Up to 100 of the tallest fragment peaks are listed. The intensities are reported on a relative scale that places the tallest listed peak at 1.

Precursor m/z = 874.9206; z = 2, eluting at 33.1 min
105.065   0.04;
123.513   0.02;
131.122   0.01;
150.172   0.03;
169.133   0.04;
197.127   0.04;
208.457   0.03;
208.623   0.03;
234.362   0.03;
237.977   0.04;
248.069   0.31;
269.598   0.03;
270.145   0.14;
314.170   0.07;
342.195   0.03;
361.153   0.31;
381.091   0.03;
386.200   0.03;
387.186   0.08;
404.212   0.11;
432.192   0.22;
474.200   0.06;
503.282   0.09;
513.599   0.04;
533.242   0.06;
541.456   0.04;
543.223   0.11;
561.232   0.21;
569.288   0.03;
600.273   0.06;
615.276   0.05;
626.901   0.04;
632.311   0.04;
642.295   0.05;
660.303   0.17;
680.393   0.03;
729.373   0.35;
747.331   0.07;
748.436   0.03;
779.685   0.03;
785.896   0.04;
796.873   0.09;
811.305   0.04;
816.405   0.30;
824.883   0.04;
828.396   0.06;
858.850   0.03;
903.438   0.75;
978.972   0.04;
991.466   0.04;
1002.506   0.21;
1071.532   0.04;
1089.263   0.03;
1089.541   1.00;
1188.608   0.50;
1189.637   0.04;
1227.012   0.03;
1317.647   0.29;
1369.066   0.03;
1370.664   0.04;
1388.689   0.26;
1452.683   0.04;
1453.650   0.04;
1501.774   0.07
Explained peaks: 248.07: b2; 314.17: int LAE; 361.15: b3; 386.20: y3-H2O; 387.19: y3-NH3; 404.21: y3; 432.19: b4; 474.20: int C[Carbamidomethyl]LAE; 503.28: y4; 543.22: b5-H2O; 561.23: b5; 642.30: b6-H2O; 660.30: b6; 729.37: y6; 747.33: b7; 816.41: y7; 828.40: b8-H2O; 903.44: y8; 1002.51: y9; 1071.53: y10-H2O; 1089.54: y10; 1188.61: y11; 1317.65: y12; 1370.66: y13-H2O; 1388.69: y13; 1501.77: y14
Call: SC[Carbamidomethyl]LAEVSVSSPEVQEK, firm, 99%
Intensity explained: 79%; Backbone bonds with an ion: 11 of 15; Precursor neutral mass: 1747.827 Da; Order not shown by the fragments: S1-C2, P11-E12, Q14-K16

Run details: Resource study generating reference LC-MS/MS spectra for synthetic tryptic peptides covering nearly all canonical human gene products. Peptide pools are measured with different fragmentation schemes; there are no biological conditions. The technique used to fragment the peptides was HCD. Material: synthetic peptides.